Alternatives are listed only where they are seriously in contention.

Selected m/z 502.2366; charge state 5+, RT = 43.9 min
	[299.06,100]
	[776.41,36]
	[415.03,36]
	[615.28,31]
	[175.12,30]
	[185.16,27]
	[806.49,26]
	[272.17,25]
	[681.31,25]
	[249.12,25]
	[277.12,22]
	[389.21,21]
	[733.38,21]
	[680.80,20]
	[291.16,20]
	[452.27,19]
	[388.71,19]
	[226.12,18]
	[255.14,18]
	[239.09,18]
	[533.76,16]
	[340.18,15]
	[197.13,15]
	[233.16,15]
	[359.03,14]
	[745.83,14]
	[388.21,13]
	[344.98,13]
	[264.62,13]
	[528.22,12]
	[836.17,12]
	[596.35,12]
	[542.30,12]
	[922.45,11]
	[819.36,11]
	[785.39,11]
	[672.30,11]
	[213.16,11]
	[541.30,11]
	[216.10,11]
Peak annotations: {"a2": 185.16, "b2": 213.16, "y3": 291.16, "y11²⁺": 533.76, "y12²⁺": 615.28, "y13²⁺": 680.80, "y13²⁺+i": 681.31, "y8": 785.39, "y9": 922.45}
What it could be:
* LVDSNTQIFEMYGSHGHGKDSGK (0.90)
Modified residues: none; Calculated mass: 2506.1547 Da; Precursor mass error: -3.2 ppm; Backbone bonds with an ion: 7 of 22; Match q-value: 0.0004; Residues the ladder does not order: L1-V2, D3-E10, G13-S14, G16-D20, S21-K23

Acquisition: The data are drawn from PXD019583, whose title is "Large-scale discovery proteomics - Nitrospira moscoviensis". Sample from Nitrospira moscoviensis. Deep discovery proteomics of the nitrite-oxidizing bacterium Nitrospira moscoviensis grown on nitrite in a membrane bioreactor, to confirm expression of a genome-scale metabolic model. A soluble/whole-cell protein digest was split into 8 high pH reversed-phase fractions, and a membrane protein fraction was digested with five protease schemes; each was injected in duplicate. Conditions of this sample: run type: fraction series; strain: M-1; genome: NZ_CP011801.1; material: cells; medium: NOB mineral salts medium with nitrite; setting: membrane bioreactor, steady state; extract: soluble protein fraction, high pH reversed-phase fractionated; fraction: high pH fraction 6. Protein digestion was performed with trypsin. Mass spectrometer used: Q Exactive.